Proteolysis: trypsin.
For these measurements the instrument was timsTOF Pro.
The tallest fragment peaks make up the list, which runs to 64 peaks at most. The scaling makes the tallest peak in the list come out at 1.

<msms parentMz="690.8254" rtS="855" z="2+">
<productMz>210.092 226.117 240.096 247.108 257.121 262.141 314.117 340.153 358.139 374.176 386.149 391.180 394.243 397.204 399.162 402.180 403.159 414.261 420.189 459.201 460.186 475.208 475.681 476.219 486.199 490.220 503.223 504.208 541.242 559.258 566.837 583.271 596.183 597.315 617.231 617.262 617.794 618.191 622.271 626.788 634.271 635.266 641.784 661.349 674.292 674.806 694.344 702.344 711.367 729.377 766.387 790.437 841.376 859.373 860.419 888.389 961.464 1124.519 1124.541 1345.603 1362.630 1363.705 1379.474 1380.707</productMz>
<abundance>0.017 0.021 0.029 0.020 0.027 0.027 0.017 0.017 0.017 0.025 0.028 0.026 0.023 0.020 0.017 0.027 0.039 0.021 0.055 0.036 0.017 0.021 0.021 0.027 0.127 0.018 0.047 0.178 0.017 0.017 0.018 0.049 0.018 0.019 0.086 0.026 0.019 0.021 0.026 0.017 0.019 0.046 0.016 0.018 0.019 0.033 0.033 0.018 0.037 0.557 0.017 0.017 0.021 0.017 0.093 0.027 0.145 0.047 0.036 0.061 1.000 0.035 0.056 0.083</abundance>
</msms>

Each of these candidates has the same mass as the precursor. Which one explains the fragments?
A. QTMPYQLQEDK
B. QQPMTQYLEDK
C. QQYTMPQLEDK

Best fit: C

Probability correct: 0.99
What each peak is: b2-NH3 at 240.096, b2 at 257.121, y2 at 262.141, y3 at 391.180, b3-H2O at 402.180, b3-NH3 at 403.159, b3 at 420.189, b4-H2O at 503.223, b4-NH3 at 504.208, int(PQLED) at 583.271, y10-H2O 2+ at 617.794, y10 2+ at 626.788, b5-H2O at 634.271, y6-H2O at 711.367, y6 at 729.377, b7-H2O at 859.373, y7 at 860.419, y8 at 961.464, y9 at 1124.519